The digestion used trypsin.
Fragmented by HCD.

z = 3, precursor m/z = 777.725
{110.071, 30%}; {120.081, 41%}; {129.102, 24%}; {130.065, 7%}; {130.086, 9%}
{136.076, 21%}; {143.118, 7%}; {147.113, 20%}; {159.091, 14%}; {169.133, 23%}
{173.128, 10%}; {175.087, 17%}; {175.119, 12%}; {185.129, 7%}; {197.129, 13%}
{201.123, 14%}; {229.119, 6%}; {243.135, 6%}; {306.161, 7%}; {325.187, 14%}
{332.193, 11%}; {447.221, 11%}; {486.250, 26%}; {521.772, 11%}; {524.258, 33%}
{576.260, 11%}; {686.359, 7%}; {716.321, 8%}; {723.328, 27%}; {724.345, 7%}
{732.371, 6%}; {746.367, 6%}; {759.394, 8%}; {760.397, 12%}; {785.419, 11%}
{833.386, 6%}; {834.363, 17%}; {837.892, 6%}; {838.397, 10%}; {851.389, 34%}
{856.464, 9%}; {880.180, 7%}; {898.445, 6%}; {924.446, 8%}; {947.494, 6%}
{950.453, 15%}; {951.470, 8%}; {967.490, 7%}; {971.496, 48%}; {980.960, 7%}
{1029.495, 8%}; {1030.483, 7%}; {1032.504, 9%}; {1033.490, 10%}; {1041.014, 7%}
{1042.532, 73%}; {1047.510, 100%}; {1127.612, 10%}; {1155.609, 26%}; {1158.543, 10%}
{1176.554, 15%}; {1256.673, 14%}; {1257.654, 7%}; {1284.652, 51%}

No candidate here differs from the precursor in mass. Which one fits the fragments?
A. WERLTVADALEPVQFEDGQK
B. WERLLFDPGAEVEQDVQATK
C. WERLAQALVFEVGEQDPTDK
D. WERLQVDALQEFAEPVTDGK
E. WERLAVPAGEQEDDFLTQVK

A
Matched fragment ions of the b and y series: 19 for A, 1 for B, 2 for C, 1 for D and 2 for E.

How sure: near certain
Fragment ions:
  147.11 y1+
  332.19 y3+
  447.22 y4+
  576.26 y5+
  723.33 y6+
  851.39 y7+
  950.45 y8+
  1047.51 y9+
  524.26 y9++
  1176.55 y10+
  686.36 b5+
  785.42 b6+
  856.46 b7+
  971.50 b8+
  486.25 b8++
  1042.53 b9+
  521.77 b9++
  1155.61 b10+
  1284.65 b11+
  129.10 y1-H2O+
  130.09 y1-NH3+
  833.39 y7-H2O+
  834.36 y7-NH3+
  1029.50 y9-H2O+
  1030.48 y9-NH3+
  1158.54 y10-H2O+
  732.37 b13-NH3++
  169.13 int(PV-CO)
  173.13 int(TV-CO)
  185.13 int(AL)
  197.13 int(PV)
  201.12 int(TV)
  243.14 int(LE)
  325.19 int(PVQ)
  716.32 int(PVQFED)
  120.08 imm. F
  159.09 imm. W